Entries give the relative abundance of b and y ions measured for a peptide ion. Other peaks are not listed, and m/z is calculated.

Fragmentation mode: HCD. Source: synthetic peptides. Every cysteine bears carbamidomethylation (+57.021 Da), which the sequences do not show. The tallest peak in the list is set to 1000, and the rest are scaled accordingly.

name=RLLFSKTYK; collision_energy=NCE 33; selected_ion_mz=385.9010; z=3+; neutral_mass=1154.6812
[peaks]
• 147.113 312 y1
• 270.163 23 y4 2+
• 270.192 565 b2
• 310.176 283 y2
• 313.679 25 y5 2+
• 383.277 1000 b3
• 411.224 339 y3
• 423.763 81 b7 2+
• 530.345 301 b4
• 539.319 99 y4
• 617.377 160 b5
• 626.351 246 y5
• 745.472 111 b6
• 773.419 61 y6
END

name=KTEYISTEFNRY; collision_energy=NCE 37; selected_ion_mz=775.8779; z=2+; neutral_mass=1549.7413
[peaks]
• 182.081 11 y1
• 230.150 96 b2
• 338.182 56 y2
• 359.193 64 b3
• 452.225 57 y3
• 522.256 56 b4
• 550.269 5 b9 2+
• 599.294 268 y4
• 635.340 29 b5
• 685.341 8 b11 2+
• 722.372 5 b6
• 728.336 118 y5
• 829.384 210 y6
• 916.416 1000 y7
• 952.462 7 b8
• 1029.500 624 y8
• 1192.563 382 y9
• 1213.573 9 b10
• 1321.606 378 y10
• 1422.654 424 y11
END

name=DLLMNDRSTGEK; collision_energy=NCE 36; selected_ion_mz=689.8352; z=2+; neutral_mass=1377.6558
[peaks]
• 147.113 287 y1
• 229.118 1000 b2
• 276.155 27 y2
• 333.177 90 y3
• 339.182 16 y6 2+
• 342.202 258 b3
• 434.225 48 y4
• 519.238 194 y9 2+
• 521.257 69 y5
• 575.780 338 y10 2+
• 632.322 111 y11 2+
• 677.358 265 y6
• 792.385 110 y7
• 858.414 48 b7
• 906.428 625 y8
• 945.446 19 b8
• 1037.468 982 y9
• 1046.494 16 b9
• 1103.515 61 b10
• 1150.552 408 y10
• 1232.558 113 b11
END